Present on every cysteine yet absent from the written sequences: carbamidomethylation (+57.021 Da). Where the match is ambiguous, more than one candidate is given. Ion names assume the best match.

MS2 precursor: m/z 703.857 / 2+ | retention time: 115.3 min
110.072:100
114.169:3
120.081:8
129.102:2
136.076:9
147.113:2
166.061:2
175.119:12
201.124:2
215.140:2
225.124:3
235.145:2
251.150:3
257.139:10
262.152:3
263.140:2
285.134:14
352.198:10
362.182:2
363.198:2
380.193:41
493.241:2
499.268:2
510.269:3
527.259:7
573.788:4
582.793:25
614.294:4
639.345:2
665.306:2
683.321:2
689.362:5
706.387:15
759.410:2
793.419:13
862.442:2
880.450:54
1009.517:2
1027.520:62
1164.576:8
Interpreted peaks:
m/z 175.119: y1+
m/z 262.152: y2+
m/z 363.198: y3+
m/z 510.269: y4+
m/z 706.387: y6+
m/z 793.419: y7+
m/z 880.450: y8+
m/z 1027.520: y9+
m/z 1164.576: y10+
m/z 582.793: y10++
m/z 380.193: b3+
m/z 527.259: b4+
m/z 614.294: b5+
m/z 493.241: y4-NH3+
m/z 689.362: y6-NH3+
m/z 862.442: y8-H2O+
m/z 1009.517: y9-H2O+
m/z 573.788: y10-H2O++
m/z 225.124: b2-H2O+
m/z 362.182: b3-H2O+
m/z 683.321: b6-H2O+
m/z 215.140: a2+
m/z 352.198: a3+
m/z 499.268: a4+
m/z 251.150: internal-IH
m/z 257.139: internal-HF-CO
m/z 285.134: internal-HF
m/z 110.072: imm. H
m/z 120.081: imm. F
Plausible peptides:
1. [Acetyl]-SIHFSSPVFTSR: 99%
Modified residues: acetylation on the N-terminus
Elemental formula: C64H95N17O19
Theoretical neutral mass: 1405.6990 Da
Matched intensity: 93%
Protein: Keratin, type II cytoskeletal 7 (KRT7, P08729)
Protein's organism: Homo sapiens
Stretches of unproven order: S1-I2, P7-V8

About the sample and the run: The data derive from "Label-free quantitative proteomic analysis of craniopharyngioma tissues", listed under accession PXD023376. Derived from Homo sapiens. Proteolysis: trypsin. Instrument: Q Exactive Plus; fragmentation: HCD.